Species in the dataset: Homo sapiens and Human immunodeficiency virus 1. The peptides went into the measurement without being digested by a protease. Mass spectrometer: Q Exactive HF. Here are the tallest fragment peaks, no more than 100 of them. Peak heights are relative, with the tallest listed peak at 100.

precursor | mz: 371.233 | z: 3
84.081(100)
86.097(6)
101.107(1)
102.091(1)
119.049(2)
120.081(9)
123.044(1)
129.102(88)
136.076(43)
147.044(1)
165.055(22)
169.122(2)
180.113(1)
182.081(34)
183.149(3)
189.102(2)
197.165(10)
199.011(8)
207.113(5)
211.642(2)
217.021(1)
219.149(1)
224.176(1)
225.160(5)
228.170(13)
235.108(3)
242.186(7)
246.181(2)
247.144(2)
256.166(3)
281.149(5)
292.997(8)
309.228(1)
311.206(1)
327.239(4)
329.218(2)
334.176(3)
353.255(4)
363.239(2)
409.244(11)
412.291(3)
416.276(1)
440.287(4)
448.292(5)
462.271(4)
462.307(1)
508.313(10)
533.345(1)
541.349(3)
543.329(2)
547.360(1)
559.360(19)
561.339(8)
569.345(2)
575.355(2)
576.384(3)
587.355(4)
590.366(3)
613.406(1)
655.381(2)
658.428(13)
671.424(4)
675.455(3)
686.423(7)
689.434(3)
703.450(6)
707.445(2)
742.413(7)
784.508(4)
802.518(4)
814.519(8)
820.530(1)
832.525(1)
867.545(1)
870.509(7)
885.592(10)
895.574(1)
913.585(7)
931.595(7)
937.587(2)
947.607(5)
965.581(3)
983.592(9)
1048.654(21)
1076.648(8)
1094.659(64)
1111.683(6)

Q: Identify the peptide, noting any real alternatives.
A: KIKSFVKVY 99%

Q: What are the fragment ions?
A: Imm-K-NH3 (84.08) | Imm-L/I (86.10) | a1 (101.11) | Imm-F (120.08) | Imm-Y (136.08) | y1 (182.08) | b2-H2O (224.18) | b2-NH3 (225.16) | b2 (242.19) | y2 (281.15) | int IKS-H2O (311.21) | int VKV (327.24) | int IKS (329.22) | int SFV (334.18) | b3-NH3 (353.26) | y3 (409.24) | b7^2+ (416.28) | b4-NH3 (440.29) | int KSFV (462.27) | y4 (508.31) | b5-NH3 (587.36) | y5 (655.38) | a6 (675.46) | b6-NH3 (686.42) | b6 (703.45) | y6 (742.41) | b7-NH3 (814.52) | y7 (870.51) | b8-NH3 (913.59) | y8-H2O (965.58) | y8 (983.59) | precursor (1111.68)

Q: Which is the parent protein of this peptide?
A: Large ribosomal subunit protein eL27 (RPL27, P61353, Homo sapiens), residues 67 to 75.

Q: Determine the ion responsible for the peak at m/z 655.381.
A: The signal at m/z 655.381 corresponds to y5, namely the last 5 residues (FVKVY), charge 1+.

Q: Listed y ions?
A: y1, y2, y3, y4, y5, y6, y7 and y8.

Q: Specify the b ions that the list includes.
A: b2, b6 and b7.